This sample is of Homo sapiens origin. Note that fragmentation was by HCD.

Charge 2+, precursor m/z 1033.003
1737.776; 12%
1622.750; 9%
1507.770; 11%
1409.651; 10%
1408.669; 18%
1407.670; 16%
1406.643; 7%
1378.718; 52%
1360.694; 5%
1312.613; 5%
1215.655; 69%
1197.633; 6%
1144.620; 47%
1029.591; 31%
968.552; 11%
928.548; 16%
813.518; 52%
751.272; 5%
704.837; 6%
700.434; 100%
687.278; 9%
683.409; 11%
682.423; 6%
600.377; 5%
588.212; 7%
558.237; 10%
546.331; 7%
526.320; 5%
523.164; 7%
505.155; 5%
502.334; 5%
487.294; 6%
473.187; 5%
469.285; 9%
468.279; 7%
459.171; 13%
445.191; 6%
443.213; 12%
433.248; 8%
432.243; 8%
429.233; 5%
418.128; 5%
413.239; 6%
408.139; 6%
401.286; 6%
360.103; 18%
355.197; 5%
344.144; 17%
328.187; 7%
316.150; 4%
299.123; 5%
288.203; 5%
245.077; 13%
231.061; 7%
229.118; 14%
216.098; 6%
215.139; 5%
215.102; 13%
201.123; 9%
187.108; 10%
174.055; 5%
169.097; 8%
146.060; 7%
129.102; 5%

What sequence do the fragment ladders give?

Precursor m/z 1033.003 at 2+ works out to 2063.991 Da neutral mass.

y ions read from the C-terminal end; the starting point is water plus a proton (19.018):
y2 288.203: +269.185 = a gap that may be L/I + R (this step gives no order)
y3 401.286: +113.083 = L/I
y4 502.334: +101.048 = T
y6 700.434: +198.100 = a gap that may be P + T (this step gives no order)
y7 813.518: +113.084 = L/I
y8 928.548: +115.030 = D
y9 1029.591: +101.043 = T
y10 1144.620: +115.029 = D
y11 1215.655: +71.035 = A
y12 1378.718: +163.063 = Y
y13 1507.770: +129.052 = E
Going from the last y ion to the whole peptide (MH+): 557.23 = an open gap

The b ladder begins at 1.007 (a proton) and is read from the N-terminus:
b2 215.102: +214.095 = a gap that may be D + V (this step gives no order)
b3 328.187: +113.085 = L/I
b4 443.213: +115.026 = D
b5 558.237: +115.024 = D
b6 687.278: +129.041 = E

That gives <214.095>LDDEYADTDL<198.100>TL<269.185>; these steps do not settle the rest. Each L may be isoleucine.

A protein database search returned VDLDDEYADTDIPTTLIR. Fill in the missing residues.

- VD: calculated 214.095, observed 214.095
- PT: calculated 198.100, observed 198.100
- IR: calculated 269.185, observed 269.185
Its calculated mass is 2063.990 Da, and the precursor gives 2063.991.

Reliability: firm, 99%
Peak annotations: a2 (187.108); internal DL-CO (201.123); b2 (215.102); internal TL (215.139); internal DL (229.118); internal DD (231.061); internal DE (245.077); y2 (288.203); b3 (328.187); internal DLD (344.144); internal DDE (360.103); y3 (401.286); internal DEY (408.139); internal IPTT (413.239); b4 (443.213); internal DTDI (445.191); internal DLDD (459.171); internal LDDE (473.187); y4 (502.334); internal DDEY (523.164); internal PTTLI (526.320); b5 (558.237); y6-H2O (682.423); y6-NH3 (683.409); b6 (687.278); y6 (700.434); y7 (813.518); y8 (928.548); y9 (1029.591); y10 (1144.620); y11 (1215.655); y12 (1378.718); y13 (1507.770)